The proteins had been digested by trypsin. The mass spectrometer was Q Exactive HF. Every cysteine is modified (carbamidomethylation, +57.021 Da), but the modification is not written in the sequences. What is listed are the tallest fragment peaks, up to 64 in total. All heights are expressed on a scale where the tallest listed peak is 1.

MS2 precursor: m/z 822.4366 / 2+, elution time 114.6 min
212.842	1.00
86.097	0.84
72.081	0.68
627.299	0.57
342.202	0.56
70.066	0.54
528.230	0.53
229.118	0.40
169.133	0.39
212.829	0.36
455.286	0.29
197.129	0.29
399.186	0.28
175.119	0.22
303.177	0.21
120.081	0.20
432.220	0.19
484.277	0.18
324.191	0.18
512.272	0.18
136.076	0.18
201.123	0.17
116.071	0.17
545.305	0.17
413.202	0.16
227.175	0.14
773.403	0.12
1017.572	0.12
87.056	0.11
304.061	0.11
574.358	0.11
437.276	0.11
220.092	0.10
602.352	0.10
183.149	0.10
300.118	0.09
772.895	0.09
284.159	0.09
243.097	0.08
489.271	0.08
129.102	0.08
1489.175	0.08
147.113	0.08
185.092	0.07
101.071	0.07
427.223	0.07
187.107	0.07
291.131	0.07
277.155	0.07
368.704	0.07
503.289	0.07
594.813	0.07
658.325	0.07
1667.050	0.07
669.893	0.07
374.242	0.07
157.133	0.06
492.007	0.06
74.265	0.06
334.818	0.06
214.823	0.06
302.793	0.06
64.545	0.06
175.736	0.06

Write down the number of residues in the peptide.
Peptide length = 14 residues.

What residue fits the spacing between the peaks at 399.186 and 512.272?
The observed gap, 113.086, agrees with the residue mass of leucine or isoleucine (L/I), 113.084.

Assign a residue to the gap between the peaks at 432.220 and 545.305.
Measured gap 113.085 versus residue mass 113.084: a match to leucine or isoleucine (L/I).

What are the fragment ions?
175.119 → y1 +R
303.177 → y2 +Q
432.220 → y3 +E
545.305 → y4 +L
1017.572 → y8
772.895 → y13^2+
197.129 → b2 +VP
284.159 → b3 +S
399.186 → b4 +D
512.272 → b5 +L
627.299 → b6 +D
169.133 → a2
484.277 → a5
185.092 → PS internal
201.123 → DL-CO internal
227.175 → LL internal
229.118 → DL internal
277.155 → YL internal
300.118 → PSD internal
413.202 → PSDL internal
528.230 → PSDLD internal
70.066 → imm. P
72.081 → imm. V
86.097 → imm. L/I
101.071 → imm. Q
136.076 → imm. Y
773.403 → y13^2+ 13C

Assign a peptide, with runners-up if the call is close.
VPSDLDPVYLLEQR, probability 0.99

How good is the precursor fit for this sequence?
We calculate m/z 822.4356, so the error is +1.2 ppm.

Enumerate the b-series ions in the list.
b2, b3, b4, b5 and b6.

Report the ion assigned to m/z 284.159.
The ion b3 gives the peak at m/z 284.159; it corresponds to the first 3 residues (VPS), charge 1+.

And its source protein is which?
DNA-directed RNA polymerase subunit (CNAG_02166, J9VSQ4), residues 993 to 1006.